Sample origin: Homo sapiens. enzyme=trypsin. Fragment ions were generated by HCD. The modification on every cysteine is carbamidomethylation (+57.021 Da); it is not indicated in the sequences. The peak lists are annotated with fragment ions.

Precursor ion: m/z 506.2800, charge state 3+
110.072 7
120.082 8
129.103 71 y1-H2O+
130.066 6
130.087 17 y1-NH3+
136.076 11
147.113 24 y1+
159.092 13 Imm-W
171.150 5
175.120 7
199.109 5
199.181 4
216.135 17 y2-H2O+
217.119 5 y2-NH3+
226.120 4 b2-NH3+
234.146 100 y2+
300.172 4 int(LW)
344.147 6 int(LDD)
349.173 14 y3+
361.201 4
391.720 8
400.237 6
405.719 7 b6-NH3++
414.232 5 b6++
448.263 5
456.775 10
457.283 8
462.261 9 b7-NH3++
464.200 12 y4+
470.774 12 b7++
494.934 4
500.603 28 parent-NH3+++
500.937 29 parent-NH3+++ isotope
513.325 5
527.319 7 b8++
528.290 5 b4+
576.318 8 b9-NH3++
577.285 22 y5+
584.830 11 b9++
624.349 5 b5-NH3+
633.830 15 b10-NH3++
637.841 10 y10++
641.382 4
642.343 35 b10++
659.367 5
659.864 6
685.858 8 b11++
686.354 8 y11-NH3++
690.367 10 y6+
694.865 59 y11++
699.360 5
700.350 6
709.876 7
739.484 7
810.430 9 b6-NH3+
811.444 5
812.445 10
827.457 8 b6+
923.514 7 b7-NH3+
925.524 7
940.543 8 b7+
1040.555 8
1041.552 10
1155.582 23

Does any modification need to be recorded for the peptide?
None.

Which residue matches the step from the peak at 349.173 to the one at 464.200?
The residue matching the gap of 115.027 is aspartate (D), residue mass 115.027.

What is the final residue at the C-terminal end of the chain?
The residue is lysine (K).

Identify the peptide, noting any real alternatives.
{"KNERLWLLDDSK": "99%"}